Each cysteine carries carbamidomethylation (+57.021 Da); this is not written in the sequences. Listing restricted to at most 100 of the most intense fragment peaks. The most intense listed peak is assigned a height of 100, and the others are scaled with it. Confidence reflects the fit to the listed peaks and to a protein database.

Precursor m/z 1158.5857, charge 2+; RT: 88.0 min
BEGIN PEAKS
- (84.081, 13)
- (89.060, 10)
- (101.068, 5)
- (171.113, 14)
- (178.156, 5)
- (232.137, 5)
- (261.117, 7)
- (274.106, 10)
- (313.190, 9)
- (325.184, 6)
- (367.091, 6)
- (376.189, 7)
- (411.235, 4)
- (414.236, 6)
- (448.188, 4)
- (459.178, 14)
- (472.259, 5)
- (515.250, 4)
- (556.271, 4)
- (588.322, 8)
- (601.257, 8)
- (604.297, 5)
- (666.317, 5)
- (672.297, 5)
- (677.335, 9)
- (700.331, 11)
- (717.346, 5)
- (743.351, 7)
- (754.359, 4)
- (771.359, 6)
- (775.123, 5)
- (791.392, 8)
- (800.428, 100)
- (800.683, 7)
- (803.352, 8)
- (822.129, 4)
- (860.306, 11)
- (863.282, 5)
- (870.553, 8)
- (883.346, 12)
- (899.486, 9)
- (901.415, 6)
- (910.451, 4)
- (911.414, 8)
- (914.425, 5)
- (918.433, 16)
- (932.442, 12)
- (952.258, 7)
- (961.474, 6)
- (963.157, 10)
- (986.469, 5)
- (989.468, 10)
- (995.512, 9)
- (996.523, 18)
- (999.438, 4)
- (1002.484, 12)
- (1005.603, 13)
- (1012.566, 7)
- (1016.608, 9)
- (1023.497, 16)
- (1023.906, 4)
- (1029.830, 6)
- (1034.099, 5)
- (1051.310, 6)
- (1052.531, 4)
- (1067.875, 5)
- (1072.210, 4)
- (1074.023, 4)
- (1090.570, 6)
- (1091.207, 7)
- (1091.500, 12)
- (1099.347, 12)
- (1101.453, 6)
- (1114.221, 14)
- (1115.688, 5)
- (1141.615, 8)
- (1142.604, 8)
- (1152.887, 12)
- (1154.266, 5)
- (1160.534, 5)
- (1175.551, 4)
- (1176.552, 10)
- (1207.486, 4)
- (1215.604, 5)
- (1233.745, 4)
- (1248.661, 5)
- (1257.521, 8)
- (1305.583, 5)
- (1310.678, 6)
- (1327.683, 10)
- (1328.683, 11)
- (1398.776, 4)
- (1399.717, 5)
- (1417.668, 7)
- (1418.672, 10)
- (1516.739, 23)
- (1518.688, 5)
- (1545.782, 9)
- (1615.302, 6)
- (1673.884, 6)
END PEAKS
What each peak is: b2 (171.113) | y2 (232.137) | b4 (313.190) | y4 (376.189) | b6 (556.271) | y6 (604.297) | b8 (700.331) | b9 (771.359) | y8 (800.428) | y9 (899.486) | b10-NH3 (901.415) | b10 (918.433) | a11 (961.474) | b11 (989.468) | y19^2 (1002.484) | y10 (1012.566) | y11 (1141.615) | b12 (1175.551) | y12-NH3 (1310.678) | y12 (1327.683) | y12+i (1328.683) | b14 (1417.668) | b14+i (1418.672) | b15 (1516.739) | y14 (1545.782) | y16 (1673.884)
ID: GIAAQDSGAFAWEIVPVEVSGGR 99%
Modified residues: none; Elemental formula: C103H158N28O33; Calculated mass: 2315.1546 Da; Neutral mass: 2315.157 Da; Residues whose order the peaks leave open: G1-I2, Q5-D6, P16-V17, E18-V19, S20-G21, G22-R23

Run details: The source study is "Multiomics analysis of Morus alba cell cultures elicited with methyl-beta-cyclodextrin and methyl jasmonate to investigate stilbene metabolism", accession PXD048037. Taxonomy: Morus alba. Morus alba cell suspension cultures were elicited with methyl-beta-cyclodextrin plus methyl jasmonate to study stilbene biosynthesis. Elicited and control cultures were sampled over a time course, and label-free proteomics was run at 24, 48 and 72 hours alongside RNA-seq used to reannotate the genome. Experimental condition: material: suspension culture cells; extract: total protein, phenol extraction, tryptic digest; time: 72 h. Digestion enzyme: trypsin. Measured on 6550 iFunnel Q-TOF LC/MS (CID).